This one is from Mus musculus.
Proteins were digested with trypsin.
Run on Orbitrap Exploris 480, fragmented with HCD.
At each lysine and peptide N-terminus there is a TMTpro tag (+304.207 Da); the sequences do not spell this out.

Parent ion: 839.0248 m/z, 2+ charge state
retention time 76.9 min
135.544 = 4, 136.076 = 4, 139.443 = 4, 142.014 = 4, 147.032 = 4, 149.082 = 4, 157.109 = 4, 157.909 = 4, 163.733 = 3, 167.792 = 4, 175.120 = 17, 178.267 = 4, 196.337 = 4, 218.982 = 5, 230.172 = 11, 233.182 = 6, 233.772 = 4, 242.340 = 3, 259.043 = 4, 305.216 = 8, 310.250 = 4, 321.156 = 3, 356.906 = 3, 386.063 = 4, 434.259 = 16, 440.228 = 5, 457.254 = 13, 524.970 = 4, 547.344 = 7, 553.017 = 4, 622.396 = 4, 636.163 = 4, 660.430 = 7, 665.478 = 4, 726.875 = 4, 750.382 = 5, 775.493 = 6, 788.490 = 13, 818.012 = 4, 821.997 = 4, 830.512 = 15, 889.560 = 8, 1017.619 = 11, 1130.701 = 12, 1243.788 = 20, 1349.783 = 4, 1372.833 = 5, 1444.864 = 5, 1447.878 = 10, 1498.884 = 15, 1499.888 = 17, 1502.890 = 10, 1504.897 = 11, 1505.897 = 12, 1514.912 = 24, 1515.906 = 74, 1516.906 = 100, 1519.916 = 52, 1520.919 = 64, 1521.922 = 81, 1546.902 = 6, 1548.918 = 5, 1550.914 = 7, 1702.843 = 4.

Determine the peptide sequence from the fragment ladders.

The precursor, m/z 839.0248 with charge state 2+, has neutral mass 1676.035 Da.

Take water plus a proton (19.018) as the start and read the y series from the C-terminus:
y1 175.120: +156.102 = R
y? 457.254: +282.134 = residues not identified by this step
y? 889.560: +432.306 = K(+304.21)
y? 1017.619: +128.059 = Q
y? 1130.701: +113.082 = L/I
y? 1243.788: +113.087 = L/I
Whole peptide (MH+) minus the last y ion: 433.25 = E with the terminal +304.21

Reading from the N-terminal end, the b series starts at a proton (1.007):
b1 434.259: +433.252 = E with the terminal +304.21
b2 547.344: +113.085 = L/I
b3 660.430: +113.086 = L/I
b4 788.490: +128.060 = Q

The steps fix ELLQK[282.134 Da]R, where a mass stands for residues that they leave open. L = Leu or Ile.

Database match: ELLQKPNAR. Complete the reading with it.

PNA accounts for the 282.134 gap (calc. 282.133).
Whole peptide: calculated 1676.023 Da, measured 1676.035.

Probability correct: 0.99
Peak identities:
* 1243.788 = y8
* 175.120 = y1
* 434.259 = b1
* 830.512 = p-NH3++
* 788.490 = b4
* 457.254 = y4
* 1130.701 = y7
* 1017.619 = y6
* 305.216 = cleaved tag
* 889.560 = y5
* 547.344 = b2
* 660.430 = b3
* 440.228 = y4-NH3
* 622.396 = y8++
* 157.109 = y1-H2O